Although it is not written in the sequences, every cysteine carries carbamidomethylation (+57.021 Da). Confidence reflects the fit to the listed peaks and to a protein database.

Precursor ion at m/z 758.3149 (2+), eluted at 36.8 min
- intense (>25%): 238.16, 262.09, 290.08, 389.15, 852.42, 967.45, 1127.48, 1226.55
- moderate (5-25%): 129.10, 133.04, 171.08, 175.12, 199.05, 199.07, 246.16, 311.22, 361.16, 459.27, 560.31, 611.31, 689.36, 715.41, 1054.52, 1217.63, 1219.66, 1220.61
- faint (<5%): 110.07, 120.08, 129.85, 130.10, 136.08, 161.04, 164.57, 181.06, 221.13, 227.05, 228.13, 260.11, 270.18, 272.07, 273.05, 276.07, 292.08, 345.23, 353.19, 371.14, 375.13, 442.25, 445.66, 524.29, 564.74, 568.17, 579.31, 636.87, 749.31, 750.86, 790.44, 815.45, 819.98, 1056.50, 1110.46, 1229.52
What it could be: {"CEVCDYETNVAR": 0.99}
Theoretical neutral mass: 1514.6130 Da
Mass error: +1.5 ppm
Residues the ladder does not order: C1-E2
Fragment matches: a1 133.04 | immonium Y 136.08 | y1 175.12 | y2 246.16 | int VC 260.11 | a2 262.09 | b2-H2O 272.07 | int CD 276.07 | b2 290.08 | y3 345.23 | a3 361.16 | b3-H2O 371.14 | int VCD 375.13 | b3 389.15 | y4 459.27 | y5 560.31 | int CDYE 568.17 | y6 689.36 | precursor-H2O++ 749.31 | y7 852.42 | y8 967.45 | y9-NH3 1110.46 | y9 1127.48 | y10 1226.55

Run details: This sample is of Homo sapiens origin. Proteolytic enzyme: trypsin. Fragmentation = HCD.